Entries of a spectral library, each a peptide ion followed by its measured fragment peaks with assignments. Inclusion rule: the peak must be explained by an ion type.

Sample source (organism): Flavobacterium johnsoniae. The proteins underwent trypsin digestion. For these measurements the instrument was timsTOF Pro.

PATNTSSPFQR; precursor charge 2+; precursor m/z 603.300
270.1440 6 b3
450.2510 3 y3
519.2600 4 y9++
547.3050 9 y4
594.2980 16 precursor-H2O++
721.3640 16 y6
822.4090 11 y7
936.4490 3 y8
1020.4830 4 y9-NH3
1037.5031 16 y9
1205.5920 100 precursor
Assignment confidence: 99%